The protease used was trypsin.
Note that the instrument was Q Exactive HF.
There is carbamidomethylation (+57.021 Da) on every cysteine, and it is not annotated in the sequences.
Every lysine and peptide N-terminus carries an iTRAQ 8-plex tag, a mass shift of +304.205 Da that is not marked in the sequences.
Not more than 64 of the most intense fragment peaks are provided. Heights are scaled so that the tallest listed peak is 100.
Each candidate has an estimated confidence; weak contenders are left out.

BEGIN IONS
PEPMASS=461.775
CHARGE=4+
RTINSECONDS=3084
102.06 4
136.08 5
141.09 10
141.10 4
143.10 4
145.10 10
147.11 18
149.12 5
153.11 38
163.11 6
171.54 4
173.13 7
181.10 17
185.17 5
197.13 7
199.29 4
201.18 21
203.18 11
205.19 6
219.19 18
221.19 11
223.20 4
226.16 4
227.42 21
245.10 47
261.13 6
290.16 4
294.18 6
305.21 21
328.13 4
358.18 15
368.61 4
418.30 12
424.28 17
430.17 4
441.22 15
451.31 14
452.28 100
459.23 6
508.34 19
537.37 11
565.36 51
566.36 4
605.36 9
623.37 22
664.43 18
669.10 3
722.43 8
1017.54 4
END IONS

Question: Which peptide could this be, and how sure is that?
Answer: FIVPM[+15.9949]LTVDGK
Match probability: 99%
Lower-ranked matches: none close

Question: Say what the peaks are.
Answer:
197.13,VP internal
226.16,y(1)++
245.10,PM[+15.9949] internal
261.13,M[+15.9949]L internal
305.21,tag ion
358.18,PM[+15.9949]L internal
424.28,a(1)+
451.31,y(1)+
452.28,b(1)+
459.23,PM[+15.9949]LT internal
508.34,y(2)+
537.37,a(2)+
565.36,b(2)+
605.36,y(3)-H2O+
623.37,y(3)+
664.43,b(3)+
722.43,y(4)+

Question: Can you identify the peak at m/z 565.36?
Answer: m/z 565.36 is identified as b(2)+, representing the first 2 residues (FI), charge 1+.